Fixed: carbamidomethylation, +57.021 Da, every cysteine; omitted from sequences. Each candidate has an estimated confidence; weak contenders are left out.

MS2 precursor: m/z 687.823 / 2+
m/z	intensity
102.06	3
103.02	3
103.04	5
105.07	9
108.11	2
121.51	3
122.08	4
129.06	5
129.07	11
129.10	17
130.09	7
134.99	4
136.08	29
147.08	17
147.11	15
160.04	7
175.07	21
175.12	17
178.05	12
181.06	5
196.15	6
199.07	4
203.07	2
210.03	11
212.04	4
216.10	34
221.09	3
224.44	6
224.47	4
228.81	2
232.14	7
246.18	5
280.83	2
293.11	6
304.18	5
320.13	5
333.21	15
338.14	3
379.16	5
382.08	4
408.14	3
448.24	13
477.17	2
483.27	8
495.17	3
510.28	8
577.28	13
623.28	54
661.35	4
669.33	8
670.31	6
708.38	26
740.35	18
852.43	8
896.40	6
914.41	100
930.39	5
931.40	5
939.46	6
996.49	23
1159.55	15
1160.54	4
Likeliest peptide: SQYGSGSPTPTHR
Confidence in the match: near certain, 99%
Modified residues: none | Elemental formula: C57H87N19O21 | Matched intensity: 26% | Bonds covered: 7 of 12 | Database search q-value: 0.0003 | Source protein: Uncharacterized vacuolar membrane protein YNL115C (YNL115C, P53925) | Protein's organism: Saccharomyces cerevisiae
Peak labels:
136.08,imm(Y)
175.12,y1+
199.07,b2-NH3+
216.10,b2+
379.16,b3+
510.28,y4+
708.38,y6+
852.43,y8+
939.46,y9+
996.49,y10+
1159.55,y11+

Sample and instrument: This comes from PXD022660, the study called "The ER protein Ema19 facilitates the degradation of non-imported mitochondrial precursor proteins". Species in the dataset: Chlamydomonas reinhardtii and Saccharomyces cerevisiae. The study asks how the ER membrane protein Ema19 affects the fate of mitochondrial precursor proteins that fail to be imported in yeast. Conditions of this sample: material: cell lysate; medium: full medium with 2% glucose; extract: GFP-Trap co-immunoprecipitation, on-bead tryptic digest. enzyme=trypsin. Data acquired on Q Exactive HF. Charge deconvolution was applied to those fragments whose charge was readable.